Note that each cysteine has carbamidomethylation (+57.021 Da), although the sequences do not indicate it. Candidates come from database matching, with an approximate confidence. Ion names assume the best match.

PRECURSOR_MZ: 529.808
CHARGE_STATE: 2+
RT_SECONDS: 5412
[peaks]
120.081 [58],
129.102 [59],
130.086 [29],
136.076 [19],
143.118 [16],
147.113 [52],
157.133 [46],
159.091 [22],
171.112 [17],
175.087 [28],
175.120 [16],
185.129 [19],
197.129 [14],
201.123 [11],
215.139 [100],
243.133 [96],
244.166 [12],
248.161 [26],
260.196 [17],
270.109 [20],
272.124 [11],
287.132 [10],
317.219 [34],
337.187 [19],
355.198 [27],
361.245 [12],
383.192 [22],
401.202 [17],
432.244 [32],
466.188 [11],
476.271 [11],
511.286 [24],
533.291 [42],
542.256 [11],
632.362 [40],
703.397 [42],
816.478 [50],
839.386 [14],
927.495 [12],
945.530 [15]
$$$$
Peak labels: y1 +K (147.113), y2 +T (248.161), y3 +L (361.245), y4 +D (476.271), y5 +G (533.291), y6 +V (632.362), y7 +A (703.397), y8 +L (816.478), y9 +E (945.530), b2 +IE (243.133), y1-H2O (129.102), y1-NH3 (130.086), a2 (215.139), internal AV-CO (143.118), internal LA-CO (157.133), internal AV (171.112), internal LA (185.129), internal VGD (272.124)
Call: IELAVGDLTK
Assignment confidence: 99%
PTMs: none
Chemical formula: C47H83N11O16
Explained intensity: 60%
Bond coverage: 9 of 9
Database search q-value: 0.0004
Source protein: Large ribosomal subunit protein uL5 (rplE, Q1LI49)
Residues: 51-60
Species: Cupriavidus metallidurans
Measured neutral mass: 1057.601 Da
Termini: one end was not made by the enzyme
Order taken from the database: none

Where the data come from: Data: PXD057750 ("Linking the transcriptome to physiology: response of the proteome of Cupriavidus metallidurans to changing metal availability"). Sample organism: Cupriavidus metallidurans CH34. Sample conditions: medium: Tris-buffered mineral salt medium with sodium gluconate. The peptides come from proteins digested with trypsin. The mass spectrometer used was Orbitrap Exploris 480, with HCD as the fragmentation method.